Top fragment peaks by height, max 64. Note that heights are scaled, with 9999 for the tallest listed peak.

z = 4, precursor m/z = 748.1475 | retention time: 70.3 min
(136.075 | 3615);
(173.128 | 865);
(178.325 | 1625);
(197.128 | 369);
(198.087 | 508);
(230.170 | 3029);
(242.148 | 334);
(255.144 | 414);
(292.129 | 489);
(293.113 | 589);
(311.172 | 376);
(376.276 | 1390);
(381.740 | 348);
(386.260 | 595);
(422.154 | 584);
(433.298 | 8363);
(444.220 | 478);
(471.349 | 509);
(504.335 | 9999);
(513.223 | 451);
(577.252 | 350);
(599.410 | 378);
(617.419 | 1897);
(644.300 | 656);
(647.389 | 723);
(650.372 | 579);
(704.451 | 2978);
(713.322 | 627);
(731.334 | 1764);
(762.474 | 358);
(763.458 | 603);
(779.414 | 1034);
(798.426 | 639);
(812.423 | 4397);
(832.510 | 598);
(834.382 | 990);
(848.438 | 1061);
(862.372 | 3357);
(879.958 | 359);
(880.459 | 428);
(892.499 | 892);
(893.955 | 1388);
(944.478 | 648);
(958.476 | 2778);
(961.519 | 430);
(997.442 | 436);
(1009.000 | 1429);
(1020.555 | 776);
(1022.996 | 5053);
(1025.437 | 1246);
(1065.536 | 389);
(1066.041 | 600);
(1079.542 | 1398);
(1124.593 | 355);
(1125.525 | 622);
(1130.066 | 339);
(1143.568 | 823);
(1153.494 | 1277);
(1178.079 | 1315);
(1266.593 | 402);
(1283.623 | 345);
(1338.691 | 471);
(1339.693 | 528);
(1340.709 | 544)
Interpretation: SRAEAESMYQIK[TMT6plex]YEELQSLAGK[TMT6plex], 0.99
Modified residues: a TMT 6/10/11-plex tag on K12 and a TMT 6/10/11-plex tag on K22
Formula: C125[13C]8H215N31[15N]2O42S
Calculated mass: 2988.5632 Da
Intensity explained: 79%
Backbone bonds with an ion: 16 of 21
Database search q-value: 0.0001
Protein's organism: Homo sapiens
Explained peaks:
m/z 504.34: y3
m/z 433.30: y2
m/z 1023.00: b15^2
m/z 812.42: b12^2
m/z 136.08: immonium Y
m/z 862.37: b8
m/z 230.17: intact tag
m/z 704.45: y5
m/z 958.48: b14^2
m/z 617.42: y4
m/z 731.33: b7
m/z 1079.54: b16^2
m/z 376.28: y1
m/z 893.96: b13^2
m/z 1178.08: b18-H2O^2
m/z 1153.49: b10
m/z 1025.44: b9
m/z 779.41: internal K[TMT6plex]YEE
m/z 834.38: a8
m/z 1143.57: b17^2
m/z 644.30: b6
m/z 713.32: b7-H2O
m/z 763.46: internal IK[TMT6plex]YE
m/z 832.51: y6
m/z 293.11: internal YE
m/z 422.15: internal YEE
m/z 650.37: internal K[TMT6plex]YE
m/z 471.35: internal IK[TMT6plex]
m/z 292.13: internal YQ
m/z 444.22: b4
m/z 513.22: b9^2
m/z 997.44: a9
m/z 599.41: y4-H2O
m/z 762.47: internal YQIK[TMT6plex]
m/z 577.25: b10^2
m/z 242.15: internal QI

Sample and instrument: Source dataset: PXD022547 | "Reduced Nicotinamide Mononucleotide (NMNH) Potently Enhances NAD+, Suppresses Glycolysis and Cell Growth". Species of origin: Homo sapiens. The sample: material: cultured cells. Enzyme: trypsin. MS2 spectra: HCD, acquired on Orbitrap Fusion Lumos.